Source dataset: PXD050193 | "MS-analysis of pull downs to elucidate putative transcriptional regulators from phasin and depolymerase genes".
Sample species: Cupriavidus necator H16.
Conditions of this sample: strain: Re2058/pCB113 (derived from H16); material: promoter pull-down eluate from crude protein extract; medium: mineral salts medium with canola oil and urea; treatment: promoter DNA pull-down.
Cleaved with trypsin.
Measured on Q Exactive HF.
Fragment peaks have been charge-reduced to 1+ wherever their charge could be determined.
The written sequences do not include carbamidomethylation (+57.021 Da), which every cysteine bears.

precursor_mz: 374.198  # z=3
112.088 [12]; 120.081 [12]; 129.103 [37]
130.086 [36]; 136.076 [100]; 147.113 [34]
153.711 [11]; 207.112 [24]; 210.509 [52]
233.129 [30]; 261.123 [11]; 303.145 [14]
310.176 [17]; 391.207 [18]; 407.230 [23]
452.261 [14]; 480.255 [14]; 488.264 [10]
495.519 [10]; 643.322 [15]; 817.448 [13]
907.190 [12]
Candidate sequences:
- AYRPPEPYK	99%
Mods: none; Chemical formula: C53H77N13O14; Calculated monoisotopic mass: 1119.5713 Da; Explained intensity: 71%; Bond coverage: 5 of 8; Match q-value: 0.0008; Species: Cupriavidus necator; Stretches of unproven order: A1-R3, P5-E6
Peak identities: 147.113 -> y1, 310.176 -> y2, 407.230 -> y3, 391.207 -> b3, 488.264 -> b4, 129.103 -> y1-H2O, 130.086 -> y1-NH3, 207.112 -> a2, 233.129 -> internal-PY-CO, 261.123 -> internal-PY, 480.255 -> internal-RPPE, 112.088 -> imm(R-NH3), 136.076 -> imm(Y)